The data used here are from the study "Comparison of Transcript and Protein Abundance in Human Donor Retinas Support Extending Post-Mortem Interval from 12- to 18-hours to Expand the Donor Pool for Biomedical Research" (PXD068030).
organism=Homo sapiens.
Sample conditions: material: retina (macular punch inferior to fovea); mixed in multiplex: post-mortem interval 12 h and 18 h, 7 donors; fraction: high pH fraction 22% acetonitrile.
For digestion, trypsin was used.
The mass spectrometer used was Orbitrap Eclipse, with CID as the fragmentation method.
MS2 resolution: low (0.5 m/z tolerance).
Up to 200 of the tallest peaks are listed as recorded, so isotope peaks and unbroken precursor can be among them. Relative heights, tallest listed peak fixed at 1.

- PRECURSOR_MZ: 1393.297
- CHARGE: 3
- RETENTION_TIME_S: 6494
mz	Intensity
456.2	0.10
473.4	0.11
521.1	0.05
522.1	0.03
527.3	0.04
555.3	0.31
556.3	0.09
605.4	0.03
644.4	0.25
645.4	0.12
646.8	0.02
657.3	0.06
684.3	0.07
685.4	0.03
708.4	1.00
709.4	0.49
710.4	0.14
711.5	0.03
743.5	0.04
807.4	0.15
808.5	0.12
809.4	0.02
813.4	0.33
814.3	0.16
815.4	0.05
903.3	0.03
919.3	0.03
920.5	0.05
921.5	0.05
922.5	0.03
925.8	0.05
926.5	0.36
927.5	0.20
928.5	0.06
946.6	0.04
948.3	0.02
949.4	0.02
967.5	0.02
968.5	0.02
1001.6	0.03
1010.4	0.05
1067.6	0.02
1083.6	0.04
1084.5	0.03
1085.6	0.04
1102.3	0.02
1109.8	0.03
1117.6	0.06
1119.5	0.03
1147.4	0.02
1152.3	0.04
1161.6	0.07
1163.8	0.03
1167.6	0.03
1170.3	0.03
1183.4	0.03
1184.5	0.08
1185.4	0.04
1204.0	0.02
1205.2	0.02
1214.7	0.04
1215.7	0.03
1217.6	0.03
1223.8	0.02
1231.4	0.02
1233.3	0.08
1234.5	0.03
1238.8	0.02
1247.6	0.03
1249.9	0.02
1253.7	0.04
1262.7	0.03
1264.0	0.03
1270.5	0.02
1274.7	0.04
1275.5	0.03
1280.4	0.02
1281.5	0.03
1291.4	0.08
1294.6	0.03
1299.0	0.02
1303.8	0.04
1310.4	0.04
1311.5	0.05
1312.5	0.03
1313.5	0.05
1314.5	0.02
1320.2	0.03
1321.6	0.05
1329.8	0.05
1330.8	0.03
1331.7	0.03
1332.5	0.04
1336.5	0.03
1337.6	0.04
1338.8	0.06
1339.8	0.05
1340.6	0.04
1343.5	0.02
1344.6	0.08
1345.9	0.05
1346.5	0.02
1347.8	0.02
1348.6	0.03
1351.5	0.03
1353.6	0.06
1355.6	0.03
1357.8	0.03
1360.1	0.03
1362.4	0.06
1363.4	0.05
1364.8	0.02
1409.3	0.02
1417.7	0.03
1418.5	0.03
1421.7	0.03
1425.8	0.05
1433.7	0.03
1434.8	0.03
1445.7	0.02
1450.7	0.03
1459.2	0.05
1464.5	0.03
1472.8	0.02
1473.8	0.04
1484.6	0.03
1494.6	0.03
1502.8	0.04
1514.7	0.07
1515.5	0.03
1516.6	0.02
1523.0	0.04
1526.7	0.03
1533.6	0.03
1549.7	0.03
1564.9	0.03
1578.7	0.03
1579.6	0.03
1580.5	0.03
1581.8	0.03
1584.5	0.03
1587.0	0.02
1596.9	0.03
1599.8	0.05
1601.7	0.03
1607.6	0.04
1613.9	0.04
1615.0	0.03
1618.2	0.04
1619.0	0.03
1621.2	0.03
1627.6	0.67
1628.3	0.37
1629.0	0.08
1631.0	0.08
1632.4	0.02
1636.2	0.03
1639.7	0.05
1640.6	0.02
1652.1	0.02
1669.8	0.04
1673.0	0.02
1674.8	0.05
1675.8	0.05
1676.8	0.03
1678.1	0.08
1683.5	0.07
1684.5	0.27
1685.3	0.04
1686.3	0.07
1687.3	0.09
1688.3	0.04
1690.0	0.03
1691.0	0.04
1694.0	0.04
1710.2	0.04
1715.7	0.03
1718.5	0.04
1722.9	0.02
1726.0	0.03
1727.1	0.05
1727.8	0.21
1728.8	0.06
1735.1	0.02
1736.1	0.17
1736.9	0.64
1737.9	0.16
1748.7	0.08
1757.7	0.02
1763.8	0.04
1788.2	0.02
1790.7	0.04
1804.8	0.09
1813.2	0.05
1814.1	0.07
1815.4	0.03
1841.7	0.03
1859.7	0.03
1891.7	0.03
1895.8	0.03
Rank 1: [+304.2071]-C[+47.9847]VEELPEWNFDGSSTLQSEGSNSDMYLVPAAM[+15.9949]FR
Reliability: 75%
Also possible: [+304.2071]-C[+47.9847]VEELPEWNFDGSSTLQSEGSNSDMYLVP[+15.9949]AAMFR (confidence 15%)
Protein match: Glutamine synthetase (GLUL, P15104)
Residues: 53-86
Protein's organism: Homo sapiens
Neutral mass: 4176.869 Da
Annotation for the leading candidate: 456.2: b1; 527.3: a2; 555.3: b2; 556.3: b2 isotope; 684.3: b3; 685.4: b3 isotope; 708.4: y6; 709.4: y6 isotope; 807.4: y7; 813.4: b4; 814.3: b4 isotope; 920.5: y8; 926.5: b5; 927.5: b5 isotope; 1083.6: y9; 1084.5: y9 isotope; 1214.7: y10; 1215.7: y10 isotope; 1736.1: b28++